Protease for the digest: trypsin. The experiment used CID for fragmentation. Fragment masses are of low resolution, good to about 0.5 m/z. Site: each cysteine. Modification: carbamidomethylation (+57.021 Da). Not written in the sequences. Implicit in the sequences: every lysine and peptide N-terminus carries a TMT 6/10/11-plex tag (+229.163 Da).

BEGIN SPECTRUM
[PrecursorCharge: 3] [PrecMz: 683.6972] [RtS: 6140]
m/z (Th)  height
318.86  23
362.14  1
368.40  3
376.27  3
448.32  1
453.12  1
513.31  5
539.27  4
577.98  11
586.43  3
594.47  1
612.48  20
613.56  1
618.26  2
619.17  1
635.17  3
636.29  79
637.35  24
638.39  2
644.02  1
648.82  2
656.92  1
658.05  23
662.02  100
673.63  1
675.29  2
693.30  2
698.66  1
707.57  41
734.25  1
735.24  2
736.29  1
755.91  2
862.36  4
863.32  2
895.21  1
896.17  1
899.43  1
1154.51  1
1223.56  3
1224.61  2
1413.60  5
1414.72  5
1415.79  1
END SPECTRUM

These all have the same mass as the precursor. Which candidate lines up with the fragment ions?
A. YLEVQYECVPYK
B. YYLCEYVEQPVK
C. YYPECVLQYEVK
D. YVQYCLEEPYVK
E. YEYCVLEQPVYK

A, YLEVQYECVPYK. Ion matches (b and y): 17 for A, 1 for B, 5 for C, 4 for D and 6 for E.

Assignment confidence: 99%
Marked peaks:
y_3++ 318.86
y_4++ 368.40
y_1 376.27
y_2 539.27
b_7++ 577.98
b_3 635.17
y_3 636.29
y_3 M+1 637.35
b_8-H2O++ 648.82
b_8++ or y_8++ 658.05
b_9++ or y_9++ 707.57
y_4 735.24
y_4 M+1 736.29
b_5 862.36
b_5 M+1 863.32
b_7 1154.51
b_9 1413.60
y_9 1414.72
y_9 M+1 1415.79